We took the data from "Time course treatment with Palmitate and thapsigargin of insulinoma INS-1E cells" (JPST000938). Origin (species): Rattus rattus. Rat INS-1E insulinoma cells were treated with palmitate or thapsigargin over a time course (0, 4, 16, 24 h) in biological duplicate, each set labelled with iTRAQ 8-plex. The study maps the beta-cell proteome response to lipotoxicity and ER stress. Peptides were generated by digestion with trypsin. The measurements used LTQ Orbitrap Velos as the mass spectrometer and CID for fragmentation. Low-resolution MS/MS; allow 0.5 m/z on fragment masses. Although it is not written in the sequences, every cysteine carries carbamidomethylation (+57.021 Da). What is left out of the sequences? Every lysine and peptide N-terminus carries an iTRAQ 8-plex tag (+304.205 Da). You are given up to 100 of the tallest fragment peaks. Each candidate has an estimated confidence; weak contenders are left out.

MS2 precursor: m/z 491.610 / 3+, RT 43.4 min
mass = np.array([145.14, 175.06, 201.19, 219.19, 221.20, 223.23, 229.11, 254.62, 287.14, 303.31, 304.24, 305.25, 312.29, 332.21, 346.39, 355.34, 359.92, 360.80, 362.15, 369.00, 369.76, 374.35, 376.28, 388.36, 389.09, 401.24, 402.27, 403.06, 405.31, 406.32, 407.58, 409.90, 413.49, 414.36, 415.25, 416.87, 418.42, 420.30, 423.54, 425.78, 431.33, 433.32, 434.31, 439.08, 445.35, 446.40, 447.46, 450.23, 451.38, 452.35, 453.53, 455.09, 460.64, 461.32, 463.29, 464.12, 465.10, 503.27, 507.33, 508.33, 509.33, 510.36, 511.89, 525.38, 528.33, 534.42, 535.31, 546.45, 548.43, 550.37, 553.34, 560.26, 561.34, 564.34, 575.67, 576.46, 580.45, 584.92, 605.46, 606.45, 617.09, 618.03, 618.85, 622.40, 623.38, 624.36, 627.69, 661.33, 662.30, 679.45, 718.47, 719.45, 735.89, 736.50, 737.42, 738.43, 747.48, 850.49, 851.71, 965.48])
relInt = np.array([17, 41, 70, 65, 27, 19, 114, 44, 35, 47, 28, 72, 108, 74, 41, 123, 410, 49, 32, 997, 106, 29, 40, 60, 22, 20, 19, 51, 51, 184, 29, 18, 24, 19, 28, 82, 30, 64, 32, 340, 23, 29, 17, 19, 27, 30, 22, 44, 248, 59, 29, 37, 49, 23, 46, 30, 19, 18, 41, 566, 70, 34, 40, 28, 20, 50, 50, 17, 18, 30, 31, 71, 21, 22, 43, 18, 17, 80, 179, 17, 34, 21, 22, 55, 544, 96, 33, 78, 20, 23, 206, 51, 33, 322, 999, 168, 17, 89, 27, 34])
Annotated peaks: y1 +K = 451.38; y2 +G = 508.33; y3 +D = 623.38; y3++ = 312.29; y4 +L = 736.50; y4++ = 369.00; y6++ +EW(+15.99) = 534.42; b1 +T = 406.32; b3 +EW(+15.99) = 737.42; b4 +L = 850.49; b4++ = 425.78; b5 +D = 965.48; y1-H2O = 433.32; y3-H2O = 605.46; y4-H2O = 718.47; y4-H2O++ = 359.92; b4-H2O++ = 416.87; a2 = 507.33; y1 isotope = 452.35; y2 isotope = 509.33; y3-H2O isotope = 606.45; y3 isotope = 624.36; b3 isotope = 738.43
Best hit: TEW(+15.99)LDGK
Confidence: high, 90%
Formula: C52[13C]14H105N15[15N]2O20 | Matched intensity: 67% | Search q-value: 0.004